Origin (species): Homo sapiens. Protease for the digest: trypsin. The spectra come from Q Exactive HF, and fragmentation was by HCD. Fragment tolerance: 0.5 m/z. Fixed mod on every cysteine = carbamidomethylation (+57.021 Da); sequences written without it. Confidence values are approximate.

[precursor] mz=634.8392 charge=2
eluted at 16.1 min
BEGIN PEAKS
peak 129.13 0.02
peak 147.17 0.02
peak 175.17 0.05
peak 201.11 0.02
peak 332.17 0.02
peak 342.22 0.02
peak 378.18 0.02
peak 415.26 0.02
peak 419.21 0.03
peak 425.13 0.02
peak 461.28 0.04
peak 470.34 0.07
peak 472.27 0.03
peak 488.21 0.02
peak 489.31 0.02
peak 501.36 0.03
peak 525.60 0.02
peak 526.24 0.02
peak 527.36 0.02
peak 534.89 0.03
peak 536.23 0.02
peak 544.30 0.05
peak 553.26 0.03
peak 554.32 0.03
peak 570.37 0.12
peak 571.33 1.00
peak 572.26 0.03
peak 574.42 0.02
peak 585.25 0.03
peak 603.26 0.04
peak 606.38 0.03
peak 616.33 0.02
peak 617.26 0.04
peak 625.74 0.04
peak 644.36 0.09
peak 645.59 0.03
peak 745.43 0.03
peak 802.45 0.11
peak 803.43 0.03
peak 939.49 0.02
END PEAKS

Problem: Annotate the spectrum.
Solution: {"175.17": "y1", "419.21": "y3", "644.36": "y5", "745.43": "y6", "802.45": "y7", "939.49": "y8", "470.34": "y8^2+", "534.89": "y9^2+", "585.25": "y10^2+", "201.11": "b2", "461.28": "y8-H2O^2+", "803.43": "y7 M+1"}

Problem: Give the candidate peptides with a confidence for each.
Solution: VTEHGTPKPFR - confident, 99%

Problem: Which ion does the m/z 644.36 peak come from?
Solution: At m/z 644.36: y5, corresponding to the last 5 residues (PKPFR), charge 1+.